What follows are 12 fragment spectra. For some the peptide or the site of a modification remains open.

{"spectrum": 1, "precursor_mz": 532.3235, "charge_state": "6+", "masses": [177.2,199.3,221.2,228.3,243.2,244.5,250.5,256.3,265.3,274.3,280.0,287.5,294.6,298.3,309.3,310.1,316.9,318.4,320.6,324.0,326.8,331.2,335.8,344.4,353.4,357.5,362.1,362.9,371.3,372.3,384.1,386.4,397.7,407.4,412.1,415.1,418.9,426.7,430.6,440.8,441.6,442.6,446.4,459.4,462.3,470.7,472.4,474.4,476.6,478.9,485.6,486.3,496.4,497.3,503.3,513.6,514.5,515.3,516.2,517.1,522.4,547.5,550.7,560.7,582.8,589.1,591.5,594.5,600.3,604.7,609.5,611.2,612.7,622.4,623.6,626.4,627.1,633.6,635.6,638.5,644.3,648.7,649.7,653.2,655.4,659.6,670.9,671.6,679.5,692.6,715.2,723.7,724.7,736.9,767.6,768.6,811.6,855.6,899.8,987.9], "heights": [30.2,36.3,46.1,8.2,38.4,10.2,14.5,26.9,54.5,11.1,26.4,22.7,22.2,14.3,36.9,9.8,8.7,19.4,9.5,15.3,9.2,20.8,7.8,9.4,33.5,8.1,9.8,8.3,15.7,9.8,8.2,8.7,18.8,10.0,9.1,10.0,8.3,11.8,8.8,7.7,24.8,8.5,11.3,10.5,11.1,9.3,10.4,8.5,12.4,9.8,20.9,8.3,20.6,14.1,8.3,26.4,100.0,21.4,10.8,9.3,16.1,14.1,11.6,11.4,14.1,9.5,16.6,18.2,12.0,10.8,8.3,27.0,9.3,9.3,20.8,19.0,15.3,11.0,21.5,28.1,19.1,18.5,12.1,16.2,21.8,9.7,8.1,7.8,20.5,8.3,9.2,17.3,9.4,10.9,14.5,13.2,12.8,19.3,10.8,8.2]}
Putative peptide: no peptide assigned
Neutral mass: 3187.897 Da

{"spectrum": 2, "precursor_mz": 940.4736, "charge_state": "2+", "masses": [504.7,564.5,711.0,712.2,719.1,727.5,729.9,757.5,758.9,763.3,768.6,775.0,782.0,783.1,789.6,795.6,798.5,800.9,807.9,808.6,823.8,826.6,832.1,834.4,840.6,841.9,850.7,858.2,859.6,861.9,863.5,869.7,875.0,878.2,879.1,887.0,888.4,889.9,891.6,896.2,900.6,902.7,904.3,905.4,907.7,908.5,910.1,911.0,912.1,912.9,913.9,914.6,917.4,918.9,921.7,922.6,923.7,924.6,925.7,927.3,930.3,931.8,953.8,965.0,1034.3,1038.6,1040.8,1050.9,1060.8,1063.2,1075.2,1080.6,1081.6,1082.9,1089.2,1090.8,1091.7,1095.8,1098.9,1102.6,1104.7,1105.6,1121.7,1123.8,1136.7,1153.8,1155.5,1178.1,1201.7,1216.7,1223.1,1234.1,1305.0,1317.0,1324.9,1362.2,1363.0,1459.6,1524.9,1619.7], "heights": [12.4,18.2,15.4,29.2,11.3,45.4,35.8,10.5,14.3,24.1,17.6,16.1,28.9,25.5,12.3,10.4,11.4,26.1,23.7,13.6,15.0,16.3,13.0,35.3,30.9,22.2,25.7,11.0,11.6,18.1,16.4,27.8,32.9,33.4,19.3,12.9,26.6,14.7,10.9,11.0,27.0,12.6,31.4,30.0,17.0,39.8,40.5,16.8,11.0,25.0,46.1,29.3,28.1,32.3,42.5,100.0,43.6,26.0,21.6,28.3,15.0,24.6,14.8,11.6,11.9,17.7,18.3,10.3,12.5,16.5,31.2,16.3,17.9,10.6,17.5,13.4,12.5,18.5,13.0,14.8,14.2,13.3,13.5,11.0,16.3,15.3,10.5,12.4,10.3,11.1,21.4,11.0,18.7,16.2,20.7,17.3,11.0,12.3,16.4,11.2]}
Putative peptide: LVTQNDGNVVIYTSDNK
Confidence: 30%
Neutral mass: 1878.933 Da
Ion assignments:
y5 564.5
y6 727.5
y7 840.6
y9 1038.6
y15^2 834.4
b11 1153.8
b15 1619.7

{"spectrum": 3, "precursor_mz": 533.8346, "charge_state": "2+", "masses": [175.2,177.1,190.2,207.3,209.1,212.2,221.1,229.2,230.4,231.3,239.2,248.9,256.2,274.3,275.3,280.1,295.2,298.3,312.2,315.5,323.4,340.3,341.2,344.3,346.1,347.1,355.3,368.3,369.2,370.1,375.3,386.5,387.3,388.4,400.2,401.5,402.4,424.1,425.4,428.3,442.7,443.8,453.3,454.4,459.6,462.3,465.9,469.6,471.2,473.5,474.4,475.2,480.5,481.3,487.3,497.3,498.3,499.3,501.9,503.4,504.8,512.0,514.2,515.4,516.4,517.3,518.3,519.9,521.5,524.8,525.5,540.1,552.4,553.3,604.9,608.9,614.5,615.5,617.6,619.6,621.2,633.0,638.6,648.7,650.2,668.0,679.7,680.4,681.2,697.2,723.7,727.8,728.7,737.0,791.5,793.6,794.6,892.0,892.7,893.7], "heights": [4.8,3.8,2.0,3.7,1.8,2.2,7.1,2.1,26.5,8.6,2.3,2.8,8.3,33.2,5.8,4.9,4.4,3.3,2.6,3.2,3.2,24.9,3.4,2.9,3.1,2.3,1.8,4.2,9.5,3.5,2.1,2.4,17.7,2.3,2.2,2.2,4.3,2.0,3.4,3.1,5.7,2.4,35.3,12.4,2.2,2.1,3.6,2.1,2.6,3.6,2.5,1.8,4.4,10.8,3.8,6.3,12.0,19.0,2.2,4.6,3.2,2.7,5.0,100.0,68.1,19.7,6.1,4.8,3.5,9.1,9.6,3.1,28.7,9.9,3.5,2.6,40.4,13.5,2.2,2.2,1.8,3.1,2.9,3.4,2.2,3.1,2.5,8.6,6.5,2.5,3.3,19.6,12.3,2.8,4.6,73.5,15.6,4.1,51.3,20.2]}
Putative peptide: not identified
Neutral mass: 1065.655 Da

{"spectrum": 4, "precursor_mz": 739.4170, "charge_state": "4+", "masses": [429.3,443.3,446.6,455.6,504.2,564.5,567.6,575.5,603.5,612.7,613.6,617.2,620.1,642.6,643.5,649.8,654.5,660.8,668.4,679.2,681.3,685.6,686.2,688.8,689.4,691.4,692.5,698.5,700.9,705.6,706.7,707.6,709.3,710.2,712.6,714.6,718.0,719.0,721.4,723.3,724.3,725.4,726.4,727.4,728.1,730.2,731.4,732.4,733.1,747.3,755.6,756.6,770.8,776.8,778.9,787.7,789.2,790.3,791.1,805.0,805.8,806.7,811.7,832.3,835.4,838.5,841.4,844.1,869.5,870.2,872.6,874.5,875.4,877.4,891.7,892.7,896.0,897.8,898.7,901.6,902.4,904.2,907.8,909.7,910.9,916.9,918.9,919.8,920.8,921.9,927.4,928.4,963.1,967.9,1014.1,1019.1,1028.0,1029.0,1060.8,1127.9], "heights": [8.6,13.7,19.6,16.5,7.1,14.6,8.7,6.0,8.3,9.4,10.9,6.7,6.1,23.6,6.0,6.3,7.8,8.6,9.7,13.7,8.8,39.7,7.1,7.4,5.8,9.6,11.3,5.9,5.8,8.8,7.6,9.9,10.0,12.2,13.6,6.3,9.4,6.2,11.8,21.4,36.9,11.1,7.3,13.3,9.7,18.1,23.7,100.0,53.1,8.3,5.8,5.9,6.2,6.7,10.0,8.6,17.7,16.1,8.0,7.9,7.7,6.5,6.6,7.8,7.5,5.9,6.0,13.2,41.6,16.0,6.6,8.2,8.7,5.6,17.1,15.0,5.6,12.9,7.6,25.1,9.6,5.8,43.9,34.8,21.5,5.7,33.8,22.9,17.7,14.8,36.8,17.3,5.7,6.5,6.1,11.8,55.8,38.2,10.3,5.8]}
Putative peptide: unknown
Neutral mass: 2953.639 Da

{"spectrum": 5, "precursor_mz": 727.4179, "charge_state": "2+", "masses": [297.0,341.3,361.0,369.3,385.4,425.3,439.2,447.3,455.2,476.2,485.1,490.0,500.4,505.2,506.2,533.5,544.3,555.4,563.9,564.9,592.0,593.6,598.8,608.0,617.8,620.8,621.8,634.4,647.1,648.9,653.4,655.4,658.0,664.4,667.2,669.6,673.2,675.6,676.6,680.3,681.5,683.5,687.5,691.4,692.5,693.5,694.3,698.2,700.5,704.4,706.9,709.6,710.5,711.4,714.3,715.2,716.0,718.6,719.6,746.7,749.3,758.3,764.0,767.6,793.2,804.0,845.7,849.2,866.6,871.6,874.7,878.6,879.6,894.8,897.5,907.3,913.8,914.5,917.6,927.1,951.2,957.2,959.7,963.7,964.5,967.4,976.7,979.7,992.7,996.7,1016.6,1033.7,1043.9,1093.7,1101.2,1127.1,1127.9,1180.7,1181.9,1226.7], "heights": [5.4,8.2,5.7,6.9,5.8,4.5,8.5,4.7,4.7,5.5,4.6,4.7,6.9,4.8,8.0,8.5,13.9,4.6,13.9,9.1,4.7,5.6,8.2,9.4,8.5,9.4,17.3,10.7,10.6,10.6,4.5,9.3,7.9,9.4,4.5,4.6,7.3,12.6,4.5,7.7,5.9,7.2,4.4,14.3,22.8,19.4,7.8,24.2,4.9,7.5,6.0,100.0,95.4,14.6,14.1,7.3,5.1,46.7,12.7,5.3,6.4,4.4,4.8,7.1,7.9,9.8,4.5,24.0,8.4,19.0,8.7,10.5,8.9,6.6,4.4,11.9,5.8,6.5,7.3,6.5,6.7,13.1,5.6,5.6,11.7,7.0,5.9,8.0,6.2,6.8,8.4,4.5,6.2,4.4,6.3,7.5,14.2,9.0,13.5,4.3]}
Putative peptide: LVLGGGGRGVLGGGER
Confidence: 25%
Neutral mass: 1452.821 Da
Ion assignments:
y7 687.5
b9 767.6
b10 866.6
b11 979.7
b13 1093.7
b8-18 692.5
p-18^2 718.6

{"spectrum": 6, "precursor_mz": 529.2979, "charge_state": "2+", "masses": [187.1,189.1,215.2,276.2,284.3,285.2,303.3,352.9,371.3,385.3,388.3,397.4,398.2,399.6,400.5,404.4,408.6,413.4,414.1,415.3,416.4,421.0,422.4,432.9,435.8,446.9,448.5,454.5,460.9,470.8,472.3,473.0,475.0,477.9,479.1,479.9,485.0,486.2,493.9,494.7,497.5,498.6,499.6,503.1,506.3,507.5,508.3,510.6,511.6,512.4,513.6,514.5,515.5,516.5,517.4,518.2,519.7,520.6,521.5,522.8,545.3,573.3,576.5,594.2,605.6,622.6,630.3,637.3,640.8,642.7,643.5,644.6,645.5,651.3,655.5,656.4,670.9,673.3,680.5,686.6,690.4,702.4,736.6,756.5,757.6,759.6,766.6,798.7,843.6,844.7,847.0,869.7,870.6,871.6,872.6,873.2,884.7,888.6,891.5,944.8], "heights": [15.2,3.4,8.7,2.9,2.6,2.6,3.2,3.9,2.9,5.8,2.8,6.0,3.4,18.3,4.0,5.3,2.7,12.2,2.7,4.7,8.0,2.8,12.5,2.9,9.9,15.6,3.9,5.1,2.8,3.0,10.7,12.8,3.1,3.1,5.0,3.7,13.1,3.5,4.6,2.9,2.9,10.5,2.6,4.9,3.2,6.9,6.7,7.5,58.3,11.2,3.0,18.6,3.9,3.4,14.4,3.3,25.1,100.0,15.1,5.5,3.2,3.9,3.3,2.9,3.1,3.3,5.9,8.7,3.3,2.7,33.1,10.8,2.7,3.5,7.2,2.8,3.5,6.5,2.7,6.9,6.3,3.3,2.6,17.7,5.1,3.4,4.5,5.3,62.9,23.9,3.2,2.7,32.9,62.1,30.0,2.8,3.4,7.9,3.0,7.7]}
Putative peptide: ITSLEEPIR
Confidence: 85%
Precursor mass error: -0.3 ppm; Cleavages seen: 6 of 8; Neutral mass: 1056.581 Da
Ion assignments:
y3 385.3
y4 514.5
y5 643.5
y6 756.5
y7 843.6
y7^2 422.4
y8^2 473.0
b2 215.2
b3-18 284.3
b4-18 397.4
b6-18 655.5
a2 187.1
p-18^2 520.6
y4 iso1 515.5
y5 iso1 644.6
b6-18 iso1 656.4
y6 iso1 757.6
y7 iso1 844.7

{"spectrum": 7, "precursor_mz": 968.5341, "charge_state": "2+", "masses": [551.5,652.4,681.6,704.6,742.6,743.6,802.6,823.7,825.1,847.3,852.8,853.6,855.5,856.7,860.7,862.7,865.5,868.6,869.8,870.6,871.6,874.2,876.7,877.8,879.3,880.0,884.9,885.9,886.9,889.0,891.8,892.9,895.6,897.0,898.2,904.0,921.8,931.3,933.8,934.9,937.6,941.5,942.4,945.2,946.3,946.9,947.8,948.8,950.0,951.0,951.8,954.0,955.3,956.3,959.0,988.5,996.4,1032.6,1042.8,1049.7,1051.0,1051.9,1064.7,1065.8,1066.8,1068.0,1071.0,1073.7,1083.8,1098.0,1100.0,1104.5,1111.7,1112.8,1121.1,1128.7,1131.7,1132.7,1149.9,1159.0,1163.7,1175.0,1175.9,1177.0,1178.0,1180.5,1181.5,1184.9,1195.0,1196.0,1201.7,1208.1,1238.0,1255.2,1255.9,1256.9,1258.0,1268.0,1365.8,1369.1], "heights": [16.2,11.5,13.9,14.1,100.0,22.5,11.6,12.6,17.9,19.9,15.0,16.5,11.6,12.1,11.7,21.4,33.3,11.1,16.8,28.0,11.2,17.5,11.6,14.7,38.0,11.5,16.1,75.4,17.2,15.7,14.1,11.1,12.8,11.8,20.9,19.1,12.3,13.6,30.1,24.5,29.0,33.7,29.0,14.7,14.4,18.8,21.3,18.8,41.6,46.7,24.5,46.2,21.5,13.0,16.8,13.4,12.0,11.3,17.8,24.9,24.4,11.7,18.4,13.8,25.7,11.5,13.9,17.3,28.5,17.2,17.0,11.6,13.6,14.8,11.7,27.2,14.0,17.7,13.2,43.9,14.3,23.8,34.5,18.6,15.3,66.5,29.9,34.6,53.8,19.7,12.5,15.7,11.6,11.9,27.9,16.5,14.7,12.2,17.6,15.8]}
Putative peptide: none found
Neutral mass: 1935.054 Da

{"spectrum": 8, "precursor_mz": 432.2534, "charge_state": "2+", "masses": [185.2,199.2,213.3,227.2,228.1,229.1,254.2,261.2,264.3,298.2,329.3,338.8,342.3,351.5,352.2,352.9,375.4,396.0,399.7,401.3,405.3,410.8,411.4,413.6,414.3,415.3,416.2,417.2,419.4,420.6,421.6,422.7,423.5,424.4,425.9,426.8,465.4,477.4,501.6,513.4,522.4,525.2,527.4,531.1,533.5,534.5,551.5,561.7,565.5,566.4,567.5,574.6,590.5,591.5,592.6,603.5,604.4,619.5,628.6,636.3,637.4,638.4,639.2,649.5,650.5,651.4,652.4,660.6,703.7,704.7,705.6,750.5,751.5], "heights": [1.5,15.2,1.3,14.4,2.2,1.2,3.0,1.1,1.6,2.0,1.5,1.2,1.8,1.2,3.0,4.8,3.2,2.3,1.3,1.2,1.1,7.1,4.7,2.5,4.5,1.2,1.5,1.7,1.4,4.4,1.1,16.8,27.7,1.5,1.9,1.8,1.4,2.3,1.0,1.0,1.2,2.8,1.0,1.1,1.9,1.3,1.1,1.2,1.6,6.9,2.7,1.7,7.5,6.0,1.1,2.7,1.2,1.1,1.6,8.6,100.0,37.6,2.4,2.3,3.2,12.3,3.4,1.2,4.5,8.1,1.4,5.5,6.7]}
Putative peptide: LLATNGFK
Confidence: 50%
Neutral mass: 862.492 Da
Ion assignments:
y5 566.4
y6 637.4
y7 750.5
b2 227.2
a2 199.2
p-18^2 423.5
y5 iso1 567.5
y6 iso1 638.4

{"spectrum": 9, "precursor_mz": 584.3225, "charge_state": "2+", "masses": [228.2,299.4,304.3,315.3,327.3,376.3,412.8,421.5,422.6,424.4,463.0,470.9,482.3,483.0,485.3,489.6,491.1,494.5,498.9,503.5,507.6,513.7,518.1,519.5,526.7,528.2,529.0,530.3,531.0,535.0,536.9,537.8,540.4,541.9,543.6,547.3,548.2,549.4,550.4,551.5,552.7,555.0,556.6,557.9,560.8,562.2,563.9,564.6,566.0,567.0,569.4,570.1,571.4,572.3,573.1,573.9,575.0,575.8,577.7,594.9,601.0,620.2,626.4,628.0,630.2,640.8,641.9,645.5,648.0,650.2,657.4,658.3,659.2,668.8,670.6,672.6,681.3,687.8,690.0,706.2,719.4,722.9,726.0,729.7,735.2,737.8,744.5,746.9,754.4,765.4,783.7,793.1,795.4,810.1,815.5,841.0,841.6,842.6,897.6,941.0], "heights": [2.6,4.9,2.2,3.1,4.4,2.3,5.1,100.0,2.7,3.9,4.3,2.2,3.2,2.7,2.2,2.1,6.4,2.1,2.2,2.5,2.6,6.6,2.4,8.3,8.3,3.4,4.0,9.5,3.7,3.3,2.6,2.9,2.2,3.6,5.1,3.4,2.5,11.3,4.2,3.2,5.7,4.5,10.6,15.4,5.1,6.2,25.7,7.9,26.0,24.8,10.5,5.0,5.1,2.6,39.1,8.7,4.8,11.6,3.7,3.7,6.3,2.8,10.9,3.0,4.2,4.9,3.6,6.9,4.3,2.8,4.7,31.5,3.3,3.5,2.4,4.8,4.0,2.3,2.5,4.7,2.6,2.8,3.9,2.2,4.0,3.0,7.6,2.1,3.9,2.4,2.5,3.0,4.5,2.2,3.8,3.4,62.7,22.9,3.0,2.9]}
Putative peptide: no confident match
Neutral mass: 1166.630 Da

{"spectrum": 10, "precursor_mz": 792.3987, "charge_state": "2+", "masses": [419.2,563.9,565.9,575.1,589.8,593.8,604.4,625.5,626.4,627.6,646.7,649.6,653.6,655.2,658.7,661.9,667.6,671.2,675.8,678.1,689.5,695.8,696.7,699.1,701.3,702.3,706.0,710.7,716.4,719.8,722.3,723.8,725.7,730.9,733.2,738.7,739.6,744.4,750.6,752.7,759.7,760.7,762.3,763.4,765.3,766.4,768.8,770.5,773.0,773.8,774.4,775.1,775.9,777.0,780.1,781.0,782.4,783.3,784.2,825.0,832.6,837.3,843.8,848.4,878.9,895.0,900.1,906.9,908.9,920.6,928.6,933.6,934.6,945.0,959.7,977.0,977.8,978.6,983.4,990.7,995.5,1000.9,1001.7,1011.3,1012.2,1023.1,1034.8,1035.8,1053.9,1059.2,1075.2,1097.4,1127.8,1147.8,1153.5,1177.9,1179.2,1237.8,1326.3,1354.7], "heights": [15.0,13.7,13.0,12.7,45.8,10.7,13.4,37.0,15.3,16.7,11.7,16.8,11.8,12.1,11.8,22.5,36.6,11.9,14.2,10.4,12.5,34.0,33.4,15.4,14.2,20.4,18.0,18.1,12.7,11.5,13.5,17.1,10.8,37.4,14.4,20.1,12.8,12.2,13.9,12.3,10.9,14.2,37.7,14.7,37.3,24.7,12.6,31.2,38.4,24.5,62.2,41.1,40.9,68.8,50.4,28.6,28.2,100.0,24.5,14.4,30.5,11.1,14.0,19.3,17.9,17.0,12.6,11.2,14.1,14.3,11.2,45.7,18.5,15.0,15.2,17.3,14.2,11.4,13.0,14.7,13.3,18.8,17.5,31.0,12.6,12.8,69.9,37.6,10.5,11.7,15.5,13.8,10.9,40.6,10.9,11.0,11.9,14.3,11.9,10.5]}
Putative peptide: YSWLTTHNSFSIK
Confidence: 75%
Neutral mass: 1582.783 Da
Ion assignments:
y7 832.6
y8 933.6
y9 1034.8
y10 1147.8
y11^2 667.6
b10 1237.8
p-18^2 783.3
y8 iso1 934.6
y9 iso1 1035.8

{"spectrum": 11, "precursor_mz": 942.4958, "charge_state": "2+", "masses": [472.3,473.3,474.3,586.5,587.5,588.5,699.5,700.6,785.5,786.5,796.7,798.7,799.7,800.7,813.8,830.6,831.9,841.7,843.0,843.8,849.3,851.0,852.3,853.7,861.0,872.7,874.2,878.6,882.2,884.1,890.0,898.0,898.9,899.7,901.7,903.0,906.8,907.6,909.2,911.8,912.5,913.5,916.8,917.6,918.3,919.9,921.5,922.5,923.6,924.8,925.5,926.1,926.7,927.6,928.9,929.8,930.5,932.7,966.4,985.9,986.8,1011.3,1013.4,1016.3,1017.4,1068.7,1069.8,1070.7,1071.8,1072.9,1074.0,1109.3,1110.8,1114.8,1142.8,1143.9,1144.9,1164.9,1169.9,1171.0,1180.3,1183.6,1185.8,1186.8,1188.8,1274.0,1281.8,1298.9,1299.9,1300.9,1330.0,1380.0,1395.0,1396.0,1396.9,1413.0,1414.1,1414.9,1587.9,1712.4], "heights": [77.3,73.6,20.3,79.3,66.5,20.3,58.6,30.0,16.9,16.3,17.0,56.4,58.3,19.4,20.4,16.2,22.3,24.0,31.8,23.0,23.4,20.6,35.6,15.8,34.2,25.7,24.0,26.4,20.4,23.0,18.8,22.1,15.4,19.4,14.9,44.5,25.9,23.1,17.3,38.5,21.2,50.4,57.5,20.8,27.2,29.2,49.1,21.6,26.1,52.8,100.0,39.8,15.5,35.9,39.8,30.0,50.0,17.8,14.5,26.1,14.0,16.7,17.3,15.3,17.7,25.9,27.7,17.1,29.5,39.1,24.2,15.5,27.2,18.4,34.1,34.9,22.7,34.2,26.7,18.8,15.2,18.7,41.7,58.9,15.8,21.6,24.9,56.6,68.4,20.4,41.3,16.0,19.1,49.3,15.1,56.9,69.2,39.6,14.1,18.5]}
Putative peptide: AQVQEGEASSVVLNPSIR
Confidence: 85%
Precursor mass error: +1.2 ppm; Cleavages seen: 7 of 17; Source protein: Uncharacterized protein (SELMODRAFT_437606, D8QNB7); Residues: 555-572; Taxon: Selaginella moellendorffii; Neutral mass: 1882.977 Da
Ion assignments:
y4 472.3
y5 586.5
y6 699.5
y7 798.7
y10 1071.8
y11 1142.8
y16^2 843.0
b12 1185.8
b13 1298.9
b14 1413.0
b11-18 1068.7
b13-17 1281.8
b14-18 1395.0
a8 785.5
y6 iso1 700.6

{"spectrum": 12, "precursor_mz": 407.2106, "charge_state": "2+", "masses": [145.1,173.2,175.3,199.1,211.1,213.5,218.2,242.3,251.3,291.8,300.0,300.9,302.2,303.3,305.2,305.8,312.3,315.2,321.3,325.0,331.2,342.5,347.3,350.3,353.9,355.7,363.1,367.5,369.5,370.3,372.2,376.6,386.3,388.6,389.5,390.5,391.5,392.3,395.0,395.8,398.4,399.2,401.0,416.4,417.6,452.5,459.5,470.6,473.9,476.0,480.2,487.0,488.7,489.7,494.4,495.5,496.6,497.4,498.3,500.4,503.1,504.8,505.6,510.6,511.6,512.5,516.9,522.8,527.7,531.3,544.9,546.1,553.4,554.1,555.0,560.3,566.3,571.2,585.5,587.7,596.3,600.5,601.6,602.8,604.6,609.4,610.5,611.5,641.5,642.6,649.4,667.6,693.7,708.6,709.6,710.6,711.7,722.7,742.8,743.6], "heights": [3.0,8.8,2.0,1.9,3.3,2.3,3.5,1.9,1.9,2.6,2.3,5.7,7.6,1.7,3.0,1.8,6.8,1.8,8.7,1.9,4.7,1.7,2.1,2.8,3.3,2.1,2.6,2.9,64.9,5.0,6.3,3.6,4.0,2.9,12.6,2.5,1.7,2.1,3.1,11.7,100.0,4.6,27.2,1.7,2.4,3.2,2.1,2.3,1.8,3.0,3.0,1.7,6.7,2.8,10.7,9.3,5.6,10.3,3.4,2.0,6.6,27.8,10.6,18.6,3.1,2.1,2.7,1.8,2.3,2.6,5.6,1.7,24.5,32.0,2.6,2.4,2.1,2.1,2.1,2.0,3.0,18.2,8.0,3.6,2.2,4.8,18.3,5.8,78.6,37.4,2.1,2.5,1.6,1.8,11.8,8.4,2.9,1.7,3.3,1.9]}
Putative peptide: ATFFEAK
Confidence: 65%
Neutral mass: 812.407 Da
Ion assignments:
y2 218.2
y3 347.3
y4 494.4
y5 641.5
y5^2 321.3
b2 173.2
b5 596.3
b6-18 649.4
a2 145.1
p-18^2 398.4
y5 iso1 642.6

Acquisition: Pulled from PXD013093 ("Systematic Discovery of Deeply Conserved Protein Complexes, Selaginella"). Source organism: Selaginella moellendorffii. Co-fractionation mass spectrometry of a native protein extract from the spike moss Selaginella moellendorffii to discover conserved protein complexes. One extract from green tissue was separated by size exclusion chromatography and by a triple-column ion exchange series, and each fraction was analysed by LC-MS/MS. Proteins were proteolysed with trypsin. Instrument for these spectra: Orbitrap Fusion Lumos. Fragment masses are of low resolution, good to about 0.5 m/z.